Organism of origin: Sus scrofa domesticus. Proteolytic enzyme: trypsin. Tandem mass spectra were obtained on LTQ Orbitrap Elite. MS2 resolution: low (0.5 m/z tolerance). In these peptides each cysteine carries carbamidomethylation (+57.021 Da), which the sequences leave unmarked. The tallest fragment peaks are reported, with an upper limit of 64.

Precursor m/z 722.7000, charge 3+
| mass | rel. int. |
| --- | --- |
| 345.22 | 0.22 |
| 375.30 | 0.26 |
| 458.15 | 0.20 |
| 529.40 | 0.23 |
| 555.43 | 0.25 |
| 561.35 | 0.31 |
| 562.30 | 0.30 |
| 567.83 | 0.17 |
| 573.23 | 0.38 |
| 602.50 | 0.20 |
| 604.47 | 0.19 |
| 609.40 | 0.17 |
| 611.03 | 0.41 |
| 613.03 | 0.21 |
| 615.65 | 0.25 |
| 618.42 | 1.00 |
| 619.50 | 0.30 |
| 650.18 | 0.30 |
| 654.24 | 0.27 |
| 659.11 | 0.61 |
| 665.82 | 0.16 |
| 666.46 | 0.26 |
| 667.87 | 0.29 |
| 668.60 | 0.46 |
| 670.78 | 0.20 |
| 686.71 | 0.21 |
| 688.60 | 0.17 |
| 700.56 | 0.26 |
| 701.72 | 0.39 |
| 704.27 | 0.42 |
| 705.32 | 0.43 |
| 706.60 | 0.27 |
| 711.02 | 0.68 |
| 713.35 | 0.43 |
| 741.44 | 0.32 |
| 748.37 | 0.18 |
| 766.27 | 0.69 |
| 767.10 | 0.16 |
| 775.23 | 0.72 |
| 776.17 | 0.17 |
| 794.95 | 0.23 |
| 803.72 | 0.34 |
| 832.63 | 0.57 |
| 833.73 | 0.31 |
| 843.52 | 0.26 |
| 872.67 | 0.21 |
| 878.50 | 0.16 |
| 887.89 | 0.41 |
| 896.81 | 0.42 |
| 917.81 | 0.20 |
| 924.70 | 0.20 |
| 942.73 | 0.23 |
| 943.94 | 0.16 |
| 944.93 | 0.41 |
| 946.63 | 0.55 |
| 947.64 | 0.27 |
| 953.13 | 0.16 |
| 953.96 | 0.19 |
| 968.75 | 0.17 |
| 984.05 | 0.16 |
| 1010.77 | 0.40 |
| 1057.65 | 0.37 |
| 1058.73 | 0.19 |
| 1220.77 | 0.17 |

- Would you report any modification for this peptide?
  Nope.

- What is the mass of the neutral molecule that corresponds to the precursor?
  Take the m/z, subtract 1.00728, multiply what remains by 3, and you get 2165.078 Da.

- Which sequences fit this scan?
  SLIHYAGTVDYNITGWLDK
Conf.: secure

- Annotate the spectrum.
  - y5, 618.42
- b14(2+), 775.23
- b12-H2O(2+), 659.11
- y7, 832.63
- y8, 946.63
- y12(2+), 713.35
- b16(2+), 896.81
- b11(2+), 611.03
- b18(2+), 1010.77
- b10, 1057.65
- b15(2+), 803.72
- y13(2+), 741.44
- y7 isotope, 833.73
- y4, 561.35
- y5 isotope, 619.50
- b12(2+), 667.87
- y8 isotope, 947.64
- b8, 843.52
- y3, 375.30
- y9(2+), 555.43
- b10(2+), 529.40
- b9, 942.73
- y10(2+), 613.03
- b10 isotope, 1058.73
- b11, 1220.77
- b17(2+), 953.13

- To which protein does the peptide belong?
  Myosin-2 (MYH2, Q9TV63), residues 581 to 599 (shared; other genes: 5).